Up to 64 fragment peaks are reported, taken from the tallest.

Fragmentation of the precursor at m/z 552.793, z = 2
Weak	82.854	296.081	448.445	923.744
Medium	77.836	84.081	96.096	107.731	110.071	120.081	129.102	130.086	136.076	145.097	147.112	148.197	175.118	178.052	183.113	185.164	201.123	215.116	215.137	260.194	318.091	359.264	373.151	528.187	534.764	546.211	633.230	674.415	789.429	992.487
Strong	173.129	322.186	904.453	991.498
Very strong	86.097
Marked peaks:
- y1 +K, 147.11
- y2 +L, 260.19
- y7, 789.43
- y8 +D, 904.45
- y9 +S, 991.50
- b2 +LS, 201.12
- y1-H2O, 129.10
- y1-NH3, 130.09
- b2-H2O, 183.11
- a2, 173.13
- int TL, 215.14
- immonium K-NH3, 84.08
- immonium L/I, 86.10
Potential peptides:
* LSDIGEETLK	99%
Protein match: Uncharacterized protein (ASPBRDRAFT_45024, A0A1L9UGG7)
Species: Aspergillus brasiliensis
Residues the ladder does not order: I4-T8

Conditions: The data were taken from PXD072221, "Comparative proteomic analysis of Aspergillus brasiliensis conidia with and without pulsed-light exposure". Organism: Aspergillus brasiliensis CBS 101740. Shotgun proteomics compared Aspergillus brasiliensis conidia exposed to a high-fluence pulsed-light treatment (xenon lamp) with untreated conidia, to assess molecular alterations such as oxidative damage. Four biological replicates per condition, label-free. Digestion: trypsin. Instrument = Q Exactive HF.